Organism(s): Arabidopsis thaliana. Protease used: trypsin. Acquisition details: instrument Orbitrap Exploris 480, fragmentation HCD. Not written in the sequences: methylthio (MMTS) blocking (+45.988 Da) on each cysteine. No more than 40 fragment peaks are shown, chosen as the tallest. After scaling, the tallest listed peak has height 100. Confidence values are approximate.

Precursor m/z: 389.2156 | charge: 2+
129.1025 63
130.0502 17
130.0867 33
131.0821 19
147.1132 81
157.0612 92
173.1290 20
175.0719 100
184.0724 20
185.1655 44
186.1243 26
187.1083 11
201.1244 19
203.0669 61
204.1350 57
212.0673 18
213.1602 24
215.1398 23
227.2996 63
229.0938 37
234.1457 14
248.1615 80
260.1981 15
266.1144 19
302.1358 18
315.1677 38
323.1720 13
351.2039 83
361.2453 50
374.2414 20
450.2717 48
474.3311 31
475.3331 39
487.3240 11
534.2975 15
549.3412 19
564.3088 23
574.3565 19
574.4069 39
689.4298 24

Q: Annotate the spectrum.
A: y_1+ +K 147.1132 | y_2+ +G 204.1350 | y_3+ +F 351.2039 | y_4+ +V 450.2717 | y_5+ +V 549.3412 | b_2+ +NN 229.0938 | y_1-H2O+ 129.1025 | y_1-NH3+ 130.0867 | y_2-H2O+ 186.1243 | y_2-NH3+ 187.1083 | b_2-NH3+ 212.0673

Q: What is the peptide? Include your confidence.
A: NNVVFGK [0.99]

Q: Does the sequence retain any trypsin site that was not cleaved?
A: None present.

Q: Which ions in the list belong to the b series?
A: b2.

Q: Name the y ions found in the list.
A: y1, y2, y3, y4 and y5.

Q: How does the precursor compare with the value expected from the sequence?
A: The expected m/z is 389.2163, making the error -1.9 ppm.